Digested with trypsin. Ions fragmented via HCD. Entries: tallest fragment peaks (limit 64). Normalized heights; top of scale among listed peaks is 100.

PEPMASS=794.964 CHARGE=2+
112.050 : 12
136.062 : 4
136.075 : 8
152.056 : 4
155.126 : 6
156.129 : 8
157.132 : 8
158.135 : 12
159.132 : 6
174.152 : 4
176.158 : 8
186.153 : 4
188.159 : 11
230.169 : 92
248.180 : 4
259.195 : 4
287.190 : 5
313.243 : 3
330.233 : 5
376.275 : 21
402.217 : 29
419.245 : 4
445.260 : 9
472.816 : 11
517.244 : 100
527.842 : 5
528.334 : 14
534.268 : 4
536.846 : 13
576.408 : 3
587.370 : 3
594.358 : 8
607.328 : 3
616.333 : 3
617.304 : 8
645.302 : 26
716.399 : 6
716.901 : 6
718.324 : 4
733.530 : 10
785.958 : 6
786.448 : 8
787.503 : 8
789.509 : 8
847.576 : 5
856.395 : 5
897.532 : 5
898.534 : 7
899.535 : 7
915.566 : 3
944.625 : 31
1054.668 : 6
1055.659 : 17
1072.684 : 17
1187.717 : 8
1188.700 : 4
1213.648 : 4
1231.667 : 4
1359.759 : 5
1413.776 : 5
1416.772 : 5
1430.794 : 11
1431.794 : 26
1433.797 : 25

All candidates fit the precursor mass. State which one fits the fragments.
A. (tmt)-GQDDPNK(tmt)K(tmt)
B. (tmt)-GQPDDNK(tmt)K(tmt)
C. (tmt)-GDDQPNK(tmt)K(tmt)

Choose C, (tmt)-GDDQPNK(tmt)K(tmt). b and y ion matches: 10 for A, 7 for B and 16 for C.

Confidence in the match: 0.90
Fragment matches: 230.17 (whole tag), 259.20 (a1), 287.19 (b1), 376.28 (y1), 402.22 (b2), 472.82 (y4^2+), 517.24 (b3), 528.33 (y5-17^2+), 536.85 (y5^2+), 594.36 (y6^2+), 607.33 (b7^2+), 617.30 (a4), 645.30 (b4), 733.53 (y2), 785.96 (precursor-18^2+), 786.45 (precursor-17^2+), 847.58 (y3), 856.40 (b6), 944.63 (y4), 1055.66 (y5-17), 1072.68 (y5), 1187.72 (y6), 1213.65 (b7)